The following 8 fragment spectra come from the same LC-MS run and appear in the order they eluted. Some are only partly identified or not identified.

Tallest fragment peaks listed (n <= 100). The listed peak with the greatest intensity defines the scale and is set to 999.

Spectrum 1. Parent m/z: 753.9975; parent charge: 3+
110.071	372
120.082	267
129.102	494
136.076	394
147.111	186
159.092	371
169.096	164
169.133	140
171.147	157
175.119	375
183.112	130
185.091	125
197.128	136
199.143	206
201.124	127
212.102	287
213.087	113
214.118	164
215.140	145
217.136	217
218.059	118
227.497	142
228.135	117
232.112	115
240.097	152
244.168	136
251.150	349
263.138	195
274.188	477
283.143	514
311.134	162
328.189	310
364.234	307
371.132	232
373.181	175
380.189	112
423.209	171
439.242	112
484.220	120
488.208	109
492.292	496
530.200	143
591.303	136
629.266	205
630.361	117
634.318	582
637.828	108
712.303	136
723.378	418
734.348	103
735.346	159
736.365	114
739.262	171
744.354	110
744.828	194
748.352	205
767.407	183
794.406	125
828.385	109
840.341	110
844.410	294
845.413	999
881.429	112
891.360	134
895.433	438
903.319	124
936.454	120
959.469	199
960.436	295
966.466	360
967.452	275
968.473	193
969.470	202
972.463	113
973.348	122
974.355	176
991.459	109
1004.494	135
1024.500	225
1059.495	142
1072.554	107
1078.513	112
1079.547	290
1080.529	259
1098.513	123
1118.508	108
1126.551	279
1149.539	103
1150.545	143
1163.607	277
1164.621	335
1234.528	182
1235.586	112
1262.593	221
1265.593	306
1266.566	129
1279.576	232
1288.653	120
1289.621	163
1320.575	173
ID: FYPSGC(cam)QVTC(cam)VDPNPNFEK as its M+1 isotope, probability 95%
Annotation: y7+ (845.413); y5+ (634.318); a2+ (283.143); y1-H2O+ (129.102); imm(Y) (136.076); y8+ (960.436); imm(F) (120.082); int PSGC(cam)QV (629.266); y6+ (748.352); y1+ (147.111); y11+ (1320.575); y7++ (423.209); b2+ (311.134); int PSGC(cam)Q (530.200); y9+ (1059.495); a3+ (380.189); b7+ (840.341); int PNFE (488.208); y7-NH3+ (828.385)

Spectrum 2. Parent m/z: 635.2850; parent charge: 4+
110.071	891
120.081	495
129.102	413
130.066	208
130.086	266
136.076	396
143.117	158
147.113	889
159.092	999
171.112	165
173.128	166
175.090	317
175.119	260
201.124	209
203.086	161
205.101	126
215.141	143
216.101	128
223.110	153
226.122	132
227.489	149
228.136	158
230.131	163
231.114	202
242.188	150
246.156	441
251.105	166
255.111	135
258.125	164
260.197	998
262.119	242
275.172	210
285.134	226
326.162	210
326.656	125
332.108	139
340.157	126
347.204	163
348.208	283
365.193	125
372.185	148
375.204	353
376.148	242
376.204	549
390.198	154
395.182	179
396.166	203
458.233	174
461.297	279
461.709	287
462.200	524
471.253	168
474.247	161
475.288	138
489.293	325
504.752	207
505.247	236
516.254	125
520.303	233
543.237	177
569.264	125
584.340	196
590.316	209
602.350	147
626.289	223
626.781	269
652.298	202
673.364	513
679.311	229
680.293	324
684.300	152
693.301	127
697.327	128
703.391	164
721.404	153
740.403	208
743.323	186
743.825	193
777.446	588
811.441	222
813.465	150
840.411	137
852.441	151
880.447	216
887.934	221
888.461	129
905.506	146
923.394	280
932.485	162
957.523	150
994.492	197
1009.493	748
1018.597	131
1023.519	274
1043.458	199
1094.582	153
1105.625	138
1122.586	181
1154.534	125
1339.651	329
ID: unidentified

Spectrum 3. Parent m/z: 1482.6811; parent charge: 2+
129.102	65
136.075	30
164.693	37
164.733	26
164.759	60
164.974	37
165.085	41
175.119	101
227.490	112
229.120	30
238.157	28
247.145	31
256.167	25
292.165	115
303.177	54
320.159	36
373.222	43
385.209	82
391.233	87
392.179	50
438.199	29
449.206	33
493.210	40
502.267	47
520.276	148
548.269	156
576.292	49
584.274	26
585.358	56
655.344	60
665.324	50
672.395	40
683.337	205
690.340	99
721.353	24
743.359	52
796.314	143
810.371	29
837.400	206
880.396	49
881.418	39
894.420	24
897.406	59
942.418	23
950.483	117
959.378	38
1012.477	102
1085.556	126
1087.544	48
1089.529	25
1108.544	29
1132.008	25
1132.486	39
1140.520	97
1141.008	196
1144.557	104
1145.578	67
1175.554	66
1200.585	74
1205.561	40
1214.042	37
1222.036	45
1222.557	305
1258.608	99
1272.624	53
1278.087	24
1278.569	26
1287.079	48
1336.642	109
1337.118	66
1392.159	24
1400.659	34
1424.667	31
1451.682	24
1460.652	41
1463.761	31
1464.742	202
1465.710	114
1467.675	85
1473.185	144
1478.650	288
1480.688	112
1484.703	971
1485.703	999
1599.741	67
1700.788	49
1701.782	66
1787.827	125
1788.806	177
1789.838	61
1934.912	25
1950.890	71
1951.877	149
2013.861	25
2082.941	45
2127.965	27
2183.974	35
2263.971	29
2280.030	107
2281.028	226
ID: YKVEYPTMYSTDPENGHIFNC(cam)IQR as its M+2 isotope, probability 98%
Annotation: y12+ iso1 (1485.703); y12+ (1484.703); b12+ (1478.650); y19+ iso1 (2281.028); y6+ (837.400); b5+ (683.337); y16+ iso1 (1951.877); b4+ (520.276); parent-NH3++ (1473.185); y15+ (1787.827); y7+ (950.483); b2+ (292.165); y19+ (2280.030); y9+ (1144.557); b8+ (1012.477); y1+ (175.119); y10+ (1258.608); y5+ (690.340); y19++ (1140.520); b3+ (391.233); y12-NH3+ (1467.675); y16+ (1950.890); y13+ (1599.741); y14+ iso1 (1701.782); b9+ (1175.554); a5+ (655.344); y2+ (303.177); int VEY (392.179); b5-H2O+ (665.324); y4+ (576.292); y14+ (1700.788); y8+ (1087.544); b4-H2O+ (502.267); y20++ (1222.036); b3-H2O+ (373.222); b12-H2O+ (1460.652); int YPTM (493.210); int VE (229.120); imm(Y) (136.075); y19-NH3++ (1132.008); y15++ (894.420)

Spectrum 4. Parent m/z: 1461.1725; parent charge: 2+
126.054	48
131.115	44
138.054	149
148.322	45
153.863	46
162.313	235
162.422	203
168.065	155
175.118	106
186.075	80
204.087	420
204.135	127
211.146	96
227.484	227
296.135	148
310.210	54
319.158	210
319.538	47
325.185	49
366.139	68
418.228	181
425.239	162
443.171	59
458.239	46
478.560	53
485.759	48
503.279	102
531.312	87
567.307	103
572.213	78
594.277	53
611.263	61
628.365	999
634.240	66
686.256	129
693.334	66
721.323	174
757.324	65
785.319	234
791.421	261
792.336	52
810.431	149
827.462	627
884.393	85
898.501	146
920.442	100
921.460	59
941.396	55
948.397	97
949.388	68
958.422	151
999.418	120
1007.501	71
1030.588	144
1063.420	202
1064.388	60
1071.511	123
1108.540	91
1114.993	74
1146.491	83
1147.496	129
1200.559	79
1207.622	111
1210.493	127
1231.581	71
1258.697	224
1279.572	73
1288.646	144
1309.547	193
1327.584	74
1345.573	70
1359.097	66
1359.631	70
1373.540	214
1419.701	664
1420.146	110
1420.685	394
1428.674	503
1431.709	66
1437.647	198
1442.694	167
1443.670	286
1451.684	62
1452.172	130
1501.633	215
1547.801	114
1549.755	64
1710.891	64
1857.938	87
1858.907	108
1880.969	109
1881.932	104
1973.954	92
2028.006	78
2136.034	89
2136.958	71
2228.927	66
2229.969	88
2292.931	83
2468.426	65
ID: GTHM(ox)ENVYDFYKPDVTSEYPLVDGK as its M+1 isotope, probability 99%
Annotation: y6+ (628.365); y13+ (1419.701); parent-CH4SO++ (1428.674); y7+ (791.421); b7+ (785.319); b12+ (1501.633); b11+ (1373.540); y3+ (319.158); b9+ (1063.420); b12-CH4SO+ (1437.647); b11-CH4SO+ (1309.547); y4+ (418.228); b7-CH4SO+ (721.323); int PLVD (425.239); b3+ (296.135); parent-NH3++ (1452.172); b6+ (686.256); y2+ (204.135); b10+ (1210.493); b9-CH4SO+ (999.418); y14+ (1547.801); y11+ (1207.622); b8+ (948.397); y10+ (1108.540); y18+ (2136.034); y16+ (1857.938); y5+ (531.312); b8-CH4SO+ (884.393); b19+ (2292.931); b5+ (572.213); y9+ (1007.501); b23++ (1359.097); a7+ (757.324); y15+ (1710.891); parent-H2O++ (1451.684); b4+ (443.171); int PLV (310.210)

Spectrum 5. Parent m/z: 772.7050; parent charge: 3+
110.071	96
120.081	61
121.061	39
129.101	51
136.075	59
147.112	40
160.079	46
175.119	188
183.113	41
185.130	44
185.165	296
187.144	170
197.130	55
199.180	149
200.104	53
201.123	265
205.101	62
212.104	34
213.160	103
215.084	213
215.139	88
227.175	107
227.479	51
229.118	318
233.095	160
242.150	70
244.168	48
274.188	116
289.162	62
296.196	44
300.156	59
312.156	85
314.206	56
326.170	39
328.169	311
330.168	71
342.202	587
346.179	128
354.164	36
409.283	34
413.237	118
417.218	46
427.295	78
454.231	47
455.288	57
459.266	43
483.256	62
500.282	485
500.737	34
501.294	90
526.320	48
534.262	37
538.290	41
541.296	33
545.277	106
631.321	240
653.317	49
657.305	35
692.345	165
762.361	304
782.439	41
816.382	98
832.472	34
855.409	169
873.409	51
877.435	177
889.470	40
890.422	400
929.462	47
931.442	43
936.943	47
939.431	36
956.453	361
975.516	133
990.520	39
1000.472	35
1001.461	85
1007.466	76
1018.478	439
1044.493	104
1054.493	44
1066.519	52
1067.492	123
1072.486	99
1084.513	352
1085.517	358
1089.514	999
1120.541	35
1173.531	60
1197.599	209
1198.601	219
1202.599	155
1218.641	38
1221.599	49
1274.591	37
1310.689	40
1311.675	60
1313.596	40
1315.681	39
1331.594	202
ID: DLTLNEGDVHTLGC(cam)GIAEC(cam)LK as its M+1 isotope, probability 50%
Annotation: b2+ (229.118); a2+ (201.123); imm(H) (110.071); b3-H2O+ (312.156); y9+ (1007.466); b3+ (330.168); y1-H2O+ (129.101); y11+ (1221.599); y17++ (936.943); y1+ (147.112); b9-H2O+ (939.431); y10+ (1120.541)

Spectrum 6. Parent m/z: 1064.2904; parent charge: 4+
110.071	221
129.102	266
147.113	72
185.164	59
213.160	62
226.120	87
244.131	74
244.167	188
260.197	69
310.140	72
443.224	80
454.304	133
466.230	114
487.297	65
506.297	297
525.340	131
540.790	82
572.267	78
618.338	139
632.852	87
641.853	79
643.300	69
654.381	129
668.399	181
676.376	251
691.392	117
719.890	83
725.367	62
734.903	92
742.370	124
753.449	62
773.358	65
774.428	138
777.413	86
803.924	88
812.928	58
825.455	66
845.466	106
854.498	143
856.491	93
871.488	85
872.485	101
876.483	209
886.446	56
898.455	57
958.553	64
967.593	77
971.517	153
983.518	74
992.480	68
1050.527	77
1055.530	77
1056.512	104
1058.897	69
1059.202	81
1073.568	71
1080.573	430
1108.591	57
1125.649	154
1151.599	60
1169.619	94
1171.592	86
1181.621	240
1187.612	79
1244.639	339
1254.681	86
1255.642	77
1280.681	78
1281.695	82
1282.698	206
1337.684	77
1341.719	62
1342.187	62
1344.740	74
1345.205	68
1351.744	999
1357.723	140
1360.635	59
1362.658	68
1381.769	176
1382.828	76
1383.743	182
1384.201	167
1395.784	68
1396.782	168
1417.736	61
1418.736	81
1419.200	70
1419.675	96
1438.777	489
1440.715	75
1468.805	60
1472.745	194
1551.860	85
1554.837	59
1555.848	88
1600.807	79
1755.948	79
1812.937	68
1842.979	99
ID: ADKQEAVFENLDKPGETQVISYEMLHVTPPMSPPDVLK as its M+1 isotope, probability 90%
Annotation: y10+ (1080.573); y1-H2O+ (129.102); y11+ (1181.621); imm(H) (110.071); y6+ (668.399); b7+ (742.370); y10++ (540.790); y12+ iso1 (1281.695); y13+ iso1 (1418.736); b4+ (443.224); b5+ (572.267); y12+ (1280.681); b19++ (1050.527); y9+ (983.518); y1+ (147.113); b6+ (643.300); y2+ (260.197); b18-NH3++ (992.480); y13+ (1417.736); b12+ (1360.635)

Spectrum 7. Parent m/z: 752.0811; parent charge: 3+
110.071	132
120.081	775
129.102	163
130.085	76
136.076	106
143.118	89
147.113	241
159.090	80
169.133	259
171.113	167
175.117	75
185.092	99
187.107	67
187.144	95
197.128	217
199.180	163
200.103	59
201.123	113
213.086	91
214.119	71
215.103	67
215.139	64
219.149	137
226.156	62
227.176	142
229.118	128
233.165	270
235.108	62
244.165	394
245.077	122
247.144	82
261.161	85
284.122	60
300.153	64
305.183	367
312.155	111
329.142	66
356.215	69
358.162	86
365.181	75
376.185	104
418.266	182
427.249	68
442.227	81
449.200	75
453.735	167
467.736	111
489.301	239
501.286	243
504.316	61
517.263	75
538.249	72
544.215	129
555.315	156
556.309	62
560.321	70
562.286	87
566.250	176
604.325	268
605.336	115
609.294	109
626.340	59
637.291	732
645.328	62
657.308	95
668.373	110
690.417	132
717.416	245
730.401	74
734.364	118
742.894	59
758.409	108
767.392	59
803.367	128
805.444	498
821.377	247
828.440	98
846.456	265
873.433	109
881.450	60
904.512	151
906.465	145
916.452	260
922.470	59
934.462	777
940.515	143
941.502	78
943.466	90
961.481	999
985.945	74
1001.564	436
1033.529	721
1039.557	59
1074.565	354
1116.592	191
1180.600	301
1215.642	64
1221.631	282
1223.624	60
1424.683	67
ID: LLEAQIASGGVVDPVN(deam)SVFLPK, probability 99%
Annotation: imm(F) (120.081); y7+ (805.444); y9+ (1001.564); y2+ (244.165); y9++ (501.286); y1+ (147.113); y10+ (1116.592); a2+ (199.180); y1-H2O+ (129.102); b5+ (555.315); y8+ (904.512); b10+ (940.515); b2+ (227.176); y6+ (690.417); int VDP (312.155); y15++ (758.409); int LEAQ (442.227); y19-NH3++ (941.502); y1-NH3+ (130.085); int N(deam)SVF (449.200); int GGV (214.119); b3+ (356.215); b4+ (427.249); y11+ (1215.642); y2-H2O+ (226.156); y4+ (504.316); b11+ (1039.557)

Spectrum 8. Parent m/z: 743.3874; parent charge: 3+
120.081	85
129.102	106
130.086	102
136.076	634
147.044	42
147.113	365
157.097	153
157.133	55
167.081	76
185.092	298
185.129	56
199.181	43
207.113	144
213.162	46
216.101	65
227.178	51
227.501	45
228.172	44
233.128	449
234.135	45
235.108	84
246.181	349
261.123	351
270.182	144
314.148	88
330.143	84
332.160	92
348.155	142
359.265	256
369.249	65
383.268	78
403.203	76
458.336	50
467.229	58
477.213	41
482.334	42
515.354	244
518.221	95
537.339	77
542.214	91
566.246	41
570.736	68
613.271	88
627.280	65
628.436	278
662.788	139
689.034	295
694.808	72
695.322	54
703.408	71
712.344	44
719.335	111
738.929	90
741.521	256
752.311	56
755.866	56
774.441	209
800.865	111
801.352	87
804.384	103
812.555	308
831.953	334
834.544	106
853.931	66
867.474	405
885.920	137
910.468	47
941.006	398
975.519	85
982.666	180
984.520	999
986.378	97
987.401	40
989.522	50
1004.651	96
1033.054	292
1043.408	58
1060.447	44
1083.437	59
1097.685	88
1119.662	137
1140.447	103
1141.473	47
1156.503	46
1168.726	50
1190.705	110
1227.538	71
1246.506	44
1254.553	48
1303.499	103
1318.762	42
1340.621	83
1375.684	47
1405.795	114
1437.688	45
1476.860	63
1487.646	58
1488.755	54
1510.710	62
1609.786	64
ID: YPSFADAASQADGLALIGVLVK, carrying a sodium ion in place of a proton (+21.982 Da) at an undetermined site, probability 90%
Annotation: y20++ (984.520); imm(Y) (136.076); a2+ (233.128); y18++ (867.474); y19++ (941.006); y1+ (147.113); b2+ (261.123); y2+ (246.181); y17++ (831.953); y8+ (812.555); int PS (185.092); y21+++ (689.034); y21++ (1033.054); y6+ (628.436); y3+ (359.265); y7+ (741.521); y5+ (515.354); y16++ (774.441); y10+ (982.666); int GV (157.097); int SF-CO (207.113); int IGV (270.182); b3+ (348.155); y11+ (1119.662); y14+ (1405.795); y12+ (1190.705); y1-H2O+ (129.102); b13+ (1303.499); y1-NH3+ (130.086); int PSFAD (518.221); int PSF (332.160); y15++ (738.929); int PSF-H2O (314.148); y20-H2O++ (975.519); imm(F) (120.081); b3-H2O+ (330.143); int SF (235.108); int LIGV (383.268); int PS-H2O (167.081); y14++ (703.408); int GVLV (369.249); y15+ (1476.860); b15+ (1487.646); b7+ (752.311); int LA (185.129); int LA-CO (157.133); y4+ (458.336); int VL (213.162); b12+ (1246.506); y2-H2O+ (228.172); y13+ (1318.762); b4-H2O+ (477.213)

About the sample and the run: The sample material stems from Bos taurus. Sample conditions: strain: Holstein; material: rumen epithelium. For digestion, trypsin was used. Spectra were recorded on Q Exactive HF using HCD fragmentation.